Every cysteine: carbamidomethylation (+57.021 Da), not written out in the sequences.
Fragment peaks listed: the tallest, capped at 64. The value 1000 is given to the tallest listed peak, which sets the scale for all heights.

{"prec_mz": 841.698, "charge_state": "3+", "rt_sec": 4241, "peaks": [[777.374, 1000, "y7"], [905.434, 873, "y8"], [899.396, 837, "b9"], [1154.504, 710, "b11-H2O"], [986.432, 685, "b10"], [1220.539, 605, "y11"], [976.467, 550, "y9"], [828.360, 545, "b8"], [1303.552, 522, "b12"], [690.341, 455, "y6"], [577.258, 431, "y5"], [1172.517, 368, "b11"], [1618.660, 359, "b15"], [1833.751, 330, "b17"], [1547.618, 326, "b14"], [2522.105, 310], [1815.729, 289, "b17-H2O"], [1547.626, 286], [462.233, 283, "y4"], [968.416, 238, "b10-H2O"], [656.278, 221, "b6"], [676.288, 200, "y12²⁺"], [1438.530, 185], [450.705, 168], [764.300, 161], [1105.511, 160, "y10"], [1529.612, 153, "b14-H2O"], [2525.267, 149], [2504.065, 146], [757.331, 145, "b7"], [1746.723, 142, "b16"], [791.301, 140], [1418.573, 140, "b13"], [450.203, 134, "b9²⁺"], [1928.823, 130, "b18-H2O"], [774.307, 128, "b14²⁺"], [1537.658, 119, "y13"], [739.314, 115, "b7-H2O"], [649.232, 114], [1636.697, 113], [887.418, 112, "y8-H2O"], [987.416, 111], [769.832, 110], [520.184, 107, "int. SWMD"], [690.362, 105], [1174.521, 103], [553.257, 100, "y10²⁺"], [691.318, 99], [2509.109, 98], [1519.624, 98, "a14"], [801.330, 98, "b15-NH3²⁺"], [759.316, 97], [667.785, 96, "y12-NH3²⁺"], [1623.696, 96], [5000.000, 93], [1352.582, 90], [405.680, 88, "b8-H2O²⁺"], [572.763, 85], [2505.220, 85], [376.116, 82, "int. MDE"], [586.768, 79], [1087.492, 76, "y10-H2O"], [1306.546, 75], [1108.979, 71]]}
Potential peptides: {"HAGDFQTAASWMDEAQSLDTADR": "secure, 99%"}
Formula: C105H155N31O40S
Matched intensity: 79%
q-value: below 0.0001
Neutral mass: 2522.072 Da
Order taken from the database: H1-Q6, T20-R23

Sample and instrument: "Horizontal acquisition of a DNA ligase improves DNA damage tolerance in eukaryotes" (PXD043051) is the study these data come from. Taxon: Adineta vaga. Sample details: material: whole animal soluble protein extract. The enzyme used for digestion was trypsin. Spectra were acquired on timsTOF Pro.